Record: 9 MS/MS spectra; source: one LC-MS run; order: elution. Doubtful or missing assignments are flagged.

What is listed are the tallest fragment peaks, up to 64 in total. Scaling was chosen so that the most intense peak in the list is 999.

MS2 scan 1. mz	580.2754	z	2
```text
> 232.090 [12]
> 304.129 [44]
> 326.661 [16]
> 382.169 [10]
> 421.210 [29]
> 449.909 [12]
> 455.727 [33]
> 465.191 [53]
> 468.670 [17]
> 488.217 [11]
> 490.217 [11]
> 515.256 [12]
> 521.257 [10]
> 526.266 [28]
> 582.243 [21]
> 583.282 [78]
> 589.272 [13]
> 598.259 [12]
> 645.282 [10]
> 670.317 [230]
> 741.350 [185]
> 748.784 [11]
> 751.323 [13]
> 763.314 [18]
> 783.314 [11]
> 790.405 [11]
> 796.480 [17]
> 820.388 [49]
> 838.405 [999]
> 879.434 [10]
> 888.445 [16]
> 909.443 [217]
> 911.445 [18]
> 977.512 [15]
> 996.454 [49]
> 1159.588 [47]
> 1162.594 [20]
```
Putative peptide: YSAPASGSYTR
Confidence in the match: 99%
Not ruled out: nothing close
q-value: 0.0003; Protein match: oxoglutarate dehydrogenase (succinyl-transferring) (SAMN05444388_101694, A0A1M6QCM0); Protein positions: 895-905; Protein's organism: Flavobacterium johnsoniae
Annotation: 304.129 = b3-H2O | 326.661 = y6-H2O²⁺ | 526.266 = y4 | 583.282 = y5 | 670.317 = y6 | 741.350 = y7 | 820.388 = y8-H2O | 838.405 = y8 | 909.443 = y9

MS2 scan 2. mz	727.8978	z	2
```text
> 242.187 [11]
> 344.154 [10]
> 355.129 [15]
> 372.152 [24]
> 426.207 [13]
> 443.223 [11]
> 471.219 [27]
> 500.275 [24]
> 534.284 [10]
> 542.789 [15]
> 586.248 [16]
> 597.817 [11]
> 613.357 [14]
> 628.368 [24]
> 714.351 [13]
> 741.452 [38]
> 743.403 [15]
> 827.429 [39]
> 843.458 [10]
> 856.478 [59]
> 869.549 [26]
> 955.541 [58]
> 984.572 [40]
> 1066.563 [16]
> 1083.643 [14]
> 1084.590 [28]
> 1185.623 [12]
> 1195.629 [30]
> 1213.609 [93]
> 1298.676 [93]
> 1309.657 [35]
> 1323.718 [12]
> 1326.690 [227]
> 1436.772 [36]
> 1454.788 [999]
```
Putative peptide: unknown

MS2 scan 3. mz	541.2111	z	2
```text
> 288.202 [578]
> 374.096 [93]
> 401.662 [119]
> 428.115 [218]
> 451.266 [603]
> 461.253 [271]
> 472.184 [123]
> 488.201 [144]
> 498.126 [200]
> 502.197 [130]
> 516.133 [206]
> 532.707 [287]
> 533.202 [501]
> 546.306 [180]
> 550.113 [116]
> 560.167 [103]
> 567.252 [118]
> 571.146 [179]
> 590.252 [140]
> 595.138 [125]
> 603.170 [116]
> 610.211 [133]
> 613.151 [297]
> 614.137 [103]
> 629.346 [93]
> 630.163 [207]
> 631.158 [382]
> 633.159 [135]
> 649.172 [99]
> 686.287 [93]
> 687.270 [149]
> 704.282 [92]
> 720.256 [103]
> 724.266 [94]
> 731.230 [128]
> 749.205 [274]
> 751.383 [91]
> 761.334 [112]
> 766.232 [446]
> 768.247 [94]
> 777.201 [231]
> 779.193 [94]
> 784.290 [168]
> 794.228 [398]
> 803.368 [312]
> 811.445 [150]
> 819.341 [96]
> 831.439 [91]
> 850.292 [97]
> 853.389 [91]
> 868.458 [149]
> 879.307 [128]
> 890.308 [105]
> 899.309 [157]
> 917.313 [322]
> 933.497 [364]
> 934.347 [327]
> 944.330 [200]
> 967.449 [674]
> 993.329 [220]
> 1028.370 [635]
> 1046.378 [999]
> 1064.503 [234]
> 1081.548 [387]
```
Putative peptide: FDDNDYLR plus an aluminium ion in place of three protons (+23.958 Da), site not determined
Confidence in the match: 90%
Not ruled out: nothing close
Annotation: 288.202 = y2 | 451.266 = y3 | 590.252 = y4 | 613.151 = b5-H2O | 614.137 = b5-NH3 | 631.158 = b5 | 686.287 = y5-H2O | 687.270 = y5-NH3 | 777.201 = b6-NH3 | 794.228 = b6 | 917.313 = y7-NH3 | 934.347 = y7

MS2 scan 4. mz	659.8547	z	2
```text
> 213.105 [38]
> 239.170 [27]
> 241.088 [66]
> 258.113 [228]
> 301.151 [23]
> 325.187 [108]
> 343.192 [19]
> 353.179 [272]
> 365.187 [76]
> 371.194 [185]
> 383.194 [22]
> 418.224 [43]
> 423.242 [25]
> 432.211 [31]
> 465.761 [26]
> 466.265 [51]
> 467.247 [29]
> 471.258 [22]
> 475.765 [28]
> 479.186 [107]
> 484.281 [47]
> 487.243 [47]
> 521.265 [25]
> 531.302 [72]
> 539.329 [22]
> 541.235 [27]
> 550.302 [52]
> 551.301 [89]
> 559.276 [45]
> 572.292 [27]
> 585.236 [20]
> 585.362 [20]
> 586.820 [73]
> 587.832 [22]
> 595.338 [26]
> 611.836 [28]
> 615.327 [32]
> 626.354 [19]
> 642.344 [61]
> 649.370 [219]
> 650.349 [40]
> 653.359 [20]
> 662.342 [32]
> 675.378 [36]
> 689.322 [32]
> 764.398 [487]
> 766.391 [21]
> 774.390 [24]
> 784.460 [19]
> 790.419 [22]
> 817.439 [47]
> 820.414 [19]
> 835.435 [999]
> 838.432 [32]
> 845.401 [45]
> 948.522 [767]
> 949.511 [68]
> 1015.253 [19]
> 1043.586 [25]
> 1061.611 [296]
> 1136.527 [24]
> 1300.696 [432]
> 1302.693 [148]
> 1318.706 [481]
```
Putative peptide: EQLIADVK(+57.02)SMK
Confidence in the match: 75%
Not ruled out: nothing close
Annotation: 258.113 = b2 | 325.187 = y5²⁺ | 343.192 = a3 | 353.179 = b3-H2O | 365.187 = y3 | 371.194 = b3 | 418.224 = y7²⁺ | 465.761 = y8-H2O²⁺ | 466.265 = b4-H2O | 467.247 = b4-NH3 | 471.258 = int. ADVK(+57.02) | 484.281 = b4 | 531.302 = y9²⁺ | 550.302 = y4 | 586.820 = y10-NH3²⁺ | 595.338 = y10²⁺ | 649.370 = y5 | 764.398 = y6 | 817.439 = y7-H2O | 835.435 = y7 | 948.522 = y8 | 1043.586 = y9-H2O | 1061.611 = y9 | 1318.706 = parent

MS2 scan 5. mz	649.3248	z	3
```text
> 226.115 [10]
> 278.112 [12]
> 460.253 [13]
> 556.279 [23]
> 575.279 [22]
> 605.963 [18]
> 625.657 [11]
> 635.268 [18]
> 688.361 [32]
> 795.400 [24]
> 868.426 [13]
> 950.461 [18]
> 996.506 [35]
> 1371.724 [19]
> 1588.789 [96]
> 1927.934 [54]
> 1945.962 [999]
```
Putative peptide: NN(+0.98)KPAVDKQDFLDAVDR
Confidence in the match: 30%
Not ruled out: N(+0.98)NKPAVDKQDFLDAVDR - 30%; NNKPAVDKQ(+0.98)DFLDAVDR - 25%
Same sequence; the site is what is uncertain.
Protein match: ATP-dependent zinc metalloprotease FtsH (ftsH, A5FGN4); Protein positions: 416-432; Protein's organism: Flavobacterium johnsoniae
Annotation under the best match: 460.253 = y4 | 556.279 = b10²⁺ | 575.279 = y5 | 688.361 = y6 | 950.461 = y8 | 996.506 = b9 | 1588.789 = y14 | 1945.962 = parent

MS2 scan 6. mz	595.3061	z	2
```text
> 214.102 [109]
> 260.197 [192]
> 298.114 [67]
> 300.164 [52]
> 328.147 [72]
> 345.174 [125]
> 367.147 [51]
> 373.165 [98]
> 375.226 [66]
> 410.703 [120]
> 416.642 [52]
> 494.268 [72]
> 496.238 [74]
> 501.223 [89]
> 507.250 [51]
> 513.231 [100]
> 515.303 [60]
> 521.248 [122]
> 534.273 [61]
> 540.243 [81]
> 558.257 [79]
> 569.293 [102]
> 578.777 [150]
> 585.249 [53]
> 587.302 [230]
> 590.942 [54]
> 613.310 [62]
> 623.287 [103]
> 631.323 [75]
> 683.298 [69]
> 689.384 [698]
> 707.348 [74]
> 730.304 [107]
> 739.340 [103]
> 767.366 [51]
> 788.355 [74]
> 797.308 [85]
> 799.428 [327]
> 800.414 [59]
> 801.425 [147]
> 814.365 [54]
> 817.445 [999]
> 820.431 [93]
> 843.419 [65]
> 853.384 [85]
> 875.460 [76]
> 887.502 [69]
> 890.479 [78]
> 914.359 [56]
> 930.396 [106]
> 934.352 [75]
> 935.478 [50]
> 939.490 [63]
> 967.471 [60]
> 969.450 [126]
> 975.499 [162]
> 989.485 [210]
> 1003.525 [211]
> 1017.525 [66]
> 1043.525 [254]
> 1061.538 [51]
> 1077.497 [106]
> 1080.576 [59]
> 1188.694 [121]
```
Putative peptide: WWQTNVDIK
Confidence in the match: 98%
Not ruled out: nothing close
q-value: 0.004; Protein match: TonB-linked outer membrane protein, SusC/RagA family (SAMN05444388_103393, A0A1M5LAZ5); Protein positions: 447-455; Protein's organism: Flavobacterium johnsoniae
Annotation: 260.197 = y2 | 345.174 = a2 | 373.165 = b2 | 375.226 = y3 | 501.223 = b3 | 585.249 = b4-NH3 | 689.384 = y6 | 799.428 = y7-H2O | 800.414 = y7-NH3 | 817.445 = y7 | 930.396 = b7 | 1003.525 = y8

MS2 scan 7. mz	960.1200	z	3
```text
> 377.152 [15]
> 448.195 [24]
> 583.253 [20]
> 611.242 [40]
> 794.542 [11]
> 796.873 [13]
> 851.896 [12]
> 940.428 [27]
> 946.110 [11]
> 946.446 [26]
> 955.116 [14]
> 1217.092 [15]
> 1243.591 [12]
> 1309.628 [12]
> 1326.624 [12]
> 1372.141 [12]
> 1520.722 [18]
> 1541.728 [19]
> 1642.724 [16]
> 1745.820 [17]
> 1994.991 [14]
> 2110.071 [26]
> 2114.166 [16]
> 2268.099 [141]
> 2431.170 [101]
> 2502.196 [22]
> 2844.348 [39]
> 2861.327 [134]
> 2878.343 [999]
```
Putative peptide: FDNAYGTNDLILNTQGNTTSNNEVLK + a sodium ion in place of a proton (+21.982 Da) (site open)
Confidence in the match: 40%
Not ruled out: nothing close
Annotation: 377.152 = b3 | 583.253 = a5 | 611.242 = b5 | 1326.624 = y12 | 1541.728 = y14 | 2110.071 = y19 | 2268.099 = y21 | 2431.170 = y22 | 2502.196 = y23 | 2878.343 = parent

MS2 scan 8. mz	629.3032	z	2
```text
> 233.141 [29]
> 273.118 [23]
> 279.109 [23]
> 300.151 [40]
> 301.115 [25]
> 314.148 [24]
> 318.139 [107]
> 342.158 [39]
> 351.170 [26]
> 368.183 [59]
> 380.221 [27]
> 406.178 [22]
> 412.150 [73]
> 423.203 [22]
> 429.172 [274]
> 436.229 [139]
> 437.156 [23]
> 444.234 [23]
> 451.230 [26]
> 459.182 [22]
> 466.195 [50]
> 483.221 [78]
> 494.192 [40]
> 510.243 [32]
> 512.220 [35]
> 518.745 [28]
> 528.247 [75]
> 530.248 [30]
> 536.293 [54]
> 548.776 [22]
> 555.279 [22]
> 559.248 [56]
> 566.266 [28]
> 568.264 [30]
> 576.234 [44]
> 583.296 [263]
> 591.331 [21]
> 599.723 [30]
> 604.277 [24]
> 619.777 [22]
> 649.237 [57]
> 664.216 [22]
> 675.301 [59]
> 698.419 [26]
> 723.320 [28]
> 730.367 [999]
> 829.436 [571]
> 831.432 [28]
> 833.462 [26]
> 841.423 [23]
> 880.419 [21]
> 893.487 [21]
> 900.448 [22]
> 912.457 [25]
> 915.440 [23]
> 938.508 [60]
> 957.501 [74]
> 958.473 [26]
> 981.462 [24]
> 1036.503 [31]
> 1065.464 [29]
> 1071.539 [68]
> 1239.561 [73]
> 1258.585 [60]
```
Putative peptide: DANQVFFGFGR
Confidence in the match: 99%
Not ruled out: nothing close
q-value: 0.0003; Protein match: TonB-dependent Receptor Plug Domain (SAMN05444388_10978, A0A1M5S0F2); Protein positions: 922-932; Protein's organism: Flavobacterium johnsoniae
Annotation: 273.118 = a3 | 301.115 = b3 | 314.148 = int. ANQ | 412.150 = b4-NH3 | 429.172 = b4 | 436.229 = y4 | 528.247 = b5 | 566.266 = y5-NH3 | 583.296 = y5 | 675.301 = b6 | 730.367 = y6 | 829.436 = y7 | 957.501 = y8 | 1065.464 = b10-H2O | 1071.539 = y9

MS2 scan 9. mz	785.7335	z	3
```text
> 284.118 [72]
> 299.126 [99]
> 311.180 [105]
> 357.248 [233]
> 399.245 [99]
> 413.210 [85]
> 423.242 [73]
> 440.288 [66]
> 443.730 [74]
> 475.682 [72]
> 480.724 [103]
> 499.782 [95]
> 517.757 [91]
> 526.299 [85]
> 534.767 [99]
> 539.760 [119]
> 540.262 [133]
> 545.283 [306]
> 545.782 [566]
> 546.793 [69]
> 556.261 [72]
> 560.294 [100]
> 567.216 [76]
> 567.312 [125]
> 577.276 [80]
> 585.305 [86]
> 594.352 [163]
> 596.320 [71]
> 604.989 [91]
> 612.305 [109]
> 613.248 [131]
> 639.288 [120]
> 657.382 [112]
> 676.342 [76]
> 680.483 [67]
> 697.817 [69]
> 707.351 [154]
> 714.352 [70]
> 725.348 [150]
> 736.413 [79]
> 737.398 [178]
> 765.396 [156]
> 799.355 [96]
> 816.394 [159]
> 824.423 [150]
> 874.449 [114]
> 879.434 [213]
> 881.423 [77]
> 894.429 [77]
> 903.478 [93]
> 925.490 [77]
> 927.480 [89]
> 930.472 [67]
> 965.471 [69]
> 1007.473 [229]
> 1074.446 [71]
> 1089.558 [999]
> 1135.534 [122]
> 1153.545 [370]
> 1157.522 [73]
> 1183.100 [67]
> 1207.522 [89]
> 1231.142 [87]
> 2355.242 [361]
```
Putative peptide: DPN(+0.98)GNIIVNSAGIPLATNGFDVR
Confidence in the match: 70%
Not ruled out: DPNGN(+0.98)IIVNSAGIPLATNGFDVR - 15%
Same sequence; the site is what is uncertain.
Protein match: SusC-like TonB-dependent receptor (Fjoh_2043, A5FI95); Protein positions: 824-846; Protein's organism: Flavobacterium johnsoniae
Annotation under the best match: 440.288 = int. NIIV | 545.283 = y10²⁺ | 707.351 = y6 | 725.348 = b7 | 824.423 = b8 | 879.434 = y8 | 1007.473 = b10-H2O | 1089.558 = y10 | 1135.534 = b12-H2O | 1153.545 = b12

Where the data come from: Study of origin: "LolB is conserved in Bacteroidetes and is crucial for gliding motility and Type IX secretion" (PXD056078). Sample: Flavobacterium johnsoniae. Peptides were produced with trypsin as the protease. Measured on timsTOF Pro.